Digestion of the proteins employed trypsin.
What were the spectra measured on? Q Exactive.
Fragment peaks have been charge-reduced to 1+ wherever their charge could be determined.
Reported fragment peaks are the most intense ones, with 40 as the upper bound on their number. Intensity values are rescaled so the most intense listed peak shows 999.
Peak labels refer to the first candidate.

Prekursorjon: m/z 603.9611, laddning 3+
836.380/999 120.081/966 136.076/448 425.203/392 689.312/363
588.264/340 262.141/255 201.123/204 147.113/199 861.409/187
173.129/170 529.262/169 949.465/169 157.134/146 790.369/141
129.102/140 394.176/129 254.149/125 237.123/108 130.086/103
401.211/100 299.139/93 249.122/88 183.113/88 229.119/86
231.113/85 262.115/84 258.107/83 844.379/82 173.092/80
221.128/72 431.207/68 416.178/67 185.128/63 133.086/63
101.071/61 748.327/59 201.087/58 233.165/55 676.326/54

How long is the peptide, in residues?
Residues: 15.

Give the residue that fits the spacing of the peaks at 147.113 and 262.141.
The interval measures 115.028 and matches aspartate (D), residue mass 115.027.

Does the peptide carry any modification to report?
No reportable modification.

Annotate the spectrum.
y1 (147.113), y2 (262.141), y3 (425.203), y4 (588.264), y5 (689.312), y6 (836.380), y7 (949.465), b2 (201.123), b5 (529.262), b6 (676.326), b7 (790.369), b8 (861.409), y1-H2O (129.102), y1-NH3 (130.086), b2-H2O (183.113), b3-H2O (254.149), b8-NH3 (844.379), a2 (173.129), int AI-CO (157.134), int AE-CO (173.092), int AI (185.128), int AE (201.087), int FT-CO (221.128), int FT-H2O (231.113), int FT (249.122), int EQ (258.107), int SAEQ (416.178), immonium Q (101.071), immonium F (120.081), immonium Y (136.076)

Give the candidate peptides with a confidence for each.
LSAEQFNAIFTYYDK (confident)

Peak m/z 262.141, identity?
The identity of the m/z 262.141 peak is y2: the last 2 residues (DK), charge 1+.

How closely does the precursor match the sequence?
Calculated m/z: 603.9613; error: -0.4 ppm.

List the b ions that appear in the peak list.
b2, b5, b6, b7 and b8.

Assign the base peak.
The annotation at m/z 836.380 is y6, which stands for the last 6 residues (FTYYDK), charge 1+.